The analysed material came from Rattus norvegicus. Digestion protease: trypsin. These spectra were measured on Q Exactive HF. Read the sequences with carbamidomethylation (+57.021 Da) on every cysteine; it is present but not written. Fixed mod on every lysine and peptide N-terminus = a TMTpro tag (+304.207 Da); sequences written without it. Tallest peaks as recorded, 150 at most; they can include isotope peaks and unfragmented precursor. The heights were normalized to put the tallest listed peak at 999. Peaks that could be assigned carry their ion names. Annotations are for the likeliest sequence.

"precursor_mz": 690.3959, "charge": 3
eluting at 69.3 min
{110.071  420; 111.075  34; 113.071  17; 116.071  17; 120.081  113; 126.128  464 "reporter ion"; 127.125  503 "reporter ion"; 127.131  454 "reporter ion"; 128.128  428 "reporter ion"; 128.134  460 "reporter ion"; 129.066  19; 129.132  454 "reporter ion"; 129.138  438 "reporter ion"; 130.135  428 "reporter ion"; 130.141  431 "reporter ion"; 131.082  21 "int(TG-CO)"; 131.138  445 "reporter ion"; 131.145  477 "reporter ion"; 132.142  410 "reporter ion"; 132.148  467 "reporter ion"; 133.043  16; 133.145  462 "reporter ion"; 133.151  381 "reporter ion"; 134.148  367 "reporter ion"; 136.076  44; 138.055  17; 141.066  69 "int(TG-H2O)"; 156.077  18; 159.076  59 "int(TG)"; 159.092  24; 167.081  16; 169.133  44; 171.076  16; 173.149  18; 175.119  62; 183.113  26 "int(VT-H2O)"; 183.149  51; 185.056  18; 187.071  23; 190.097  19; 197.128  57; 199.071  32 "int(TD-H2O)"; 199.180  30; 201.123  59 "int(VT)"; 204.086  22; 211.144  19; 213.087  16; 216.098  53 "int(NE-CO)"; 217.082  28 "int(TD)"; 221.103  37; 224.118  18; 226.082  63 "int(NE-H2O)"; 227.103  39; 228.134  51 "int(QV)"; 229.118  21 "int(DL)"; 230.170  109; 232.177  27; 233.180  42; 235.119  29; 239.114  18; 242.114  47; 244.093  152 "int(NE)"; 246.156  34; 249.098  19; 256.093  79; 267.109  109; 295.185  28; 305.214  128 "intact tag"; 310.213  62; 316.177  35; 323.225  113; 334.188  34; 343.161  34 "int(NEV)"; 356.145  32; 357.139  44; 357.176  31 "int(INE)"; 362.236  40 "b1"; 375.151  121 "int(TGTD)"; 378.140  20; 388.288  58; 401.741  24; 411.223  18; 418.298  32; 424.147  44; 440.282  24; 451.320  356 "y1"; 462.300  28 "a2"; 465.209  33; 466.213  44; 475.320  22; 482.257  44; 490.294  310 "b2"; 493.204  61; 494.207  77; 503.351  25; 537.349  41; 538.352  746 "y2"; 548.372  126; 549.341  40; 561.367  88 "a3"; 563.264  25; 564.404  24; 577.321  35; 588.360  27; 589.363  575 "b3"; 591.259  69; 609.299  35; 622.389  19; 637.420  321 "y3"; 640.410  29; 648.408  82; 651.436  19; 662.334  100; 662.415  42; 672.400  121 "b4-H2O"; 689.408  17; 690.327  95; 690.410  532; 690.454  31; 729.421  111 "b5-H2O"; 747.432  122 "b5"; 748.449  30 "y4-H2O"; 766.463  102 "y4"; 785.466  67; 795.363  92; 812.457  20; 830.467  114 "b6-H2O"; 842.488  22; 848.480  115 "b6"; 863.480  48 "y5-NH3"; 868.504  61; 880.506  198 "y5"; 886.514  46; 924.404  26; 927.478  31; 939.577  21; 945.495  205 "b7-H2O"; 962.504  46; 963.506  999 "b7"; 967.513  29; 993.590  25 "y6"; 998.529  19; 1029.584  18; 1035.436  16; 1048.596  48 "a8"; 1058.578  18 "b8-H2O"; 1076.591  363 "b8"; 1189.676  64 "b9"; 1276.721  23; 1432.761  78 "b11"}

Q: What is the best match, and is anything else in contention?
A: GQVTGTDLINEVSK 99%